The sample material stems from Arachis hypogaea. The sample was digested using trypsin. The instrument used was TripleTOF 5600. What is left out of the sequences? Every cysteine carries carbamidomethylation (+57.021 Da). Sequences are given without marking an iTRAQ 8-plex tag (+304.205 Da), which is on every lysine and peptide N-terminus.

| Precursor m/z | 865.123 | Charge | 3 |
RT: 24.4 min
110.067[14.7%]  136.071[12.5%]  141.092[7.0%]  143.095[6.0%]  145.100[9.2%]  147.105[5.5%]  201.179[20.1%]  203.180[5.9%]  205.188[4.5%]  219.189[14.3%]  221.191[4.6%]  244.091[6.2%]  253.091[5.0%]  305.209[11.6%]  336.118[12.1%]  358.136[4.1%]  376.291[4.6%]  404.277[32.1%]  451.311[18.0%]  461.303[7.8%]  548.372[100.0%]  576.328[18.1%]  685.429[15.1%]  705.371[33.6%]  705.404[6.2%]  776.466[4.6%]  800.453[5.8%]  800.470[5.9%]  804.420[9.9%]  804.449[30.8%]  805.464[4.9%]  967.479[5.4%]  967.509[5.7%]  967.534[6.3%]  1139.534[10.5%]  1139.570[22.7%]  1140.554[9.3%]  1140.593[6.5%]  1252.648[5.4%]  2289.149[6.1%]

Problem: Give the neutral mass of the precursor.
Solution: 2592.347 Da, from (m/z − 1.00728) × 3.

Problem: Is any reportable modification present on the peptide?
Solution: Modifications to report: none.

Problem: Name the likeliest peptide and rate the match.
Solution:
1. VGDEVYGDINENALDHPK 0.99

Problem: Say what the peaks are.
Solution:
451.31,y1+ +K
548.37,y2+ +P
685.43,y3+ +H
800.45,y4+ +D
404.28,b1+ +V
461.30,b2+ +G
576.33,b3+ +D
705.37,b4+ +E
804.45,b5+ +V
967.51,b6+ +Y
1139.57,b8+ +GD
1252.65,b9+ +I
967.53,y6-NH3+
376.29,a1+
244.09,internal NE
253.09,internal DH
336.12,internal YGD
358.14,internal NEN

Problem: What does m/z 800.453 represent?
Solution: The ion at m/z 800.453 is y4+, corresponding to the last 4 residues (DHPK), charge 1+.

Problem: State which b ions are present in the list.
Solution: b1, b2, b3, b4, b5, b6, b8 and b9.

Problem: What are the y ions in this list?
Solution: y1, y2, y3 and y4.

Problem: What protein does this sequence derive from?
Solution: Enoyl reductase (ER) domain-containing protein (Ahy_B06g085054, A0A444YTE4), residues 92 to 109.